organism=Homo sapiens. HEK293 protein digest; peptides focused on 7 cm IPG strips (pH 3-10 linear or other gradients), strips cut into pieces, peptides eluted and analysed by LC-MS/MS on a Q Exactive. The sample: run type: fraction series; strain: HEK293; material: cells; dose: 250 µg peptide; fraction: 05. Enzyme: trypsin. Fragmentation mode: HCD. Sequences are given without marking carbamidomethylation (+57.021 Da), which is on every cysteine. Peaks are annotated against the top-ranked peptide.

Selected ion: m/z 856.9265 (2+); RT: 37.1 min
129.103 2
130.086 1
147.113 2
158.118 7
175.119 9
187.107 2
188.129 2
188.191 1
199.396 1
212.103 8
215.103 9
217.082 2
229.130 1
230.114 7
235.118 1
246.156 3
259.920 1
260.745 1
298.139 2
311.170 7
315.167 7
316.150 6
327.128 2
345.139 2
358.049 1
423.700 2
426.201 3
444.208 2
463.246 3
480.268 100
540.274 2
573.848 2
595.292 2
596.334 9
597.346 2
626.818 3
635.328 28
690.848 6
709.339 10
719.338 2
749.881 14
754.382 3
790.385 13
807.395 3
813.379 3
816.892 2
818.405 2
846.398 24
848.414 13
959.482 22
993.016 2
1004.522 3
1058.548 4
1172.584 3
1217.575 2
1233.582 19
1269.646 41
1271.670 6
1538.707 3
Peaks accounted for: y1 = 175.119, a2 = 187.107, int PN = 212.103, b2 = 215.103, int DT = 217.082, y2-17 = 229.130, int TQ = 230.114, int PH = 235.118, y2 = 246.156, b3-18 = 298.139, int PNV = 311.170, b3 = 316.150, int NDP = 327.128, int DTQ = 345.139, y7(2+) = 423.700, b4-18 = 426.201, b4 = 444.208, y4-17 = 463.246, y4 = 480.268, y5 = 595.292, y11-17(2+) = 626.818, y11(2+) = 635.328, y12-17(2+) = 690.848, y6 = 709.339, y13(2+) = 749.881, b7 = 754.382, y14(2+) = 807.395, y7 = 846.398, precursor-17(2+) = 848.414, y8 = 959.482, b9 = 1004.522, y9 = 1058.548, y10 = 1172.584, b11 = 1233.582, y11 = 1269.646
Candidate: VDTQPNVLHNDPHAR
Confidence: 0.99
Modified residues: none
Calculated mass: 1711.8390 Da
Cleavages seen: 13 of 14
Source protein: Glycoprotein-N-acetylgalactosamine 3-beta-galactosyltransferase 1 (C1GALT1, Q9NS00)
Organism: Homo sapiens
Observed mass: 1711.838 Da
Residues the ladder does not order: P12-H13